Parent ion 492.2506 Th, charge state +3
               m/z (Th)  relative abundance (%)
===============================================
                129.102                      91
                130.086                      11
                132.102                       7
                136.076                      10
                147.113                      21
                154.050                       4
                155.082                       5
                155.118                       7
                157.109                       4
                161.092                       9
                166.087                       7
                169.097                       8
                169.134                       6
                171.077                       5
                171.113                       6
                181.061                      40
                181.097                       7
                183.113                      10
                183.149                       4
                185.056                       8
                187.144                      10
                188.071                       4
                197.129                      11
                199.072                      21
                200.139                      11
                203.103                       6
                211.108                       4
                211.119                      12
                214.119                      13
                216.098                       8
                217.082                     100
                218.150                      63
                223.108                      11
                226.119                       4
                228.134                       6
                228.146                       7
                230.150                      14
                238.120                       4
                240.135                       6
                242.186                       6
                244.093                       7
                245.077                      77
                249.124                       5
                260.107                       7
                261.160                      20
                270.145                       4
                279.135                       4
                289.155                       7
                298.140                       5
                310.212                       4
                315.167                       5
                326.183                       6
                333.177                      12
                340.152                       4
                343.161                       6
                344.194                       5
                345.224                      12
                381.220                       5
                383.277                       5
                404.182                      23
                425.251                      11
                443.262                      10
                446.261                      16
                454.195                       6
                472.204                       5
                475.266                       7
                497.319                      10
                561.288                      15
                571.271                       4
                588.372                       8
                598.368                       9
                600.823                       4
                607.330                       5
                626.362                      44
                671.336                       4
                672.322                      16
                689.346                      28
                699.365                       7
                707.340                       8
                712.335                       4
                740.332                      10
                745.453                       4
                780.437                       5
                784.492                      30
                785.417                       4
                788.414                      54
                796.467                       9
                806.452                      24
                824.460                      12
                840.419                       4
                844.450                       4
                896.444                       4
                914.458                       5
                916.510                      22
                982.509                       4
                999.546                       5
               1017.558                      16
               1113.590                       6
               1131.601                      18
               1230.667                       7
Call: DEVNTKVQDLDAK [99%]
Elemental formula: C61H103N17O25
Calculated mass: 1473.7311 Da
Mass error: -0.8 ppm
Matched intensity: 50%
Bond coverage: 11 of 12
From protein: Glucosidase 2 subunit beta (CELE_ZK1307.8, G5EC87)
Location: 361-373
Organism: Caenorhabditis elegans
Order not shown by the fragments: D1-E2
Peak assignments: 147.113 y1, 218.150 y2, 333.177 y3, 446.261 y4, 561.288 y5, 689.346 y6, 788.414 y7, 916.510 y8, 1017.558 y9, 1131.601 y10, 1230.667 y11, 245.077 b2, 914.458 b8, 129.102 y1-H2O, 130.086 y1-NH3, 200.139 y2-H2O, 315.167 y3-H2O, 671.336 y6-H2O, 672.322 y6-NH3, 999.546 y9-H2O, 1113.590 y10-H2O, 607.330 y11-NH3(2+), 896.444 b8-H2O, 217.082 a2, 326.183 int. NTK-H2O, 343.161 int. EVN, 344.194 int. NTK, 443.262 int. VNTK, 472.204 int. QDLD

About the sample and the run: Sample organism: Caenorhabditis elegans. Sample details: strain: syp-4::ha(ie29); gfp::cosa-1(meIs8); genotype: HA-tagged SYP-4, GFP-tagged COSA-1; material: meiotic nuclei from germline; time: young adult (48 hours after L1); medium: peptone-enriched nematode growth medium with E. coli OP50; treatment: bait: anti-HA antibody (SYP-4::HA); extract: anti-HA immunoprecipitation, in-gel digestion. Protease used: chymotrypsin.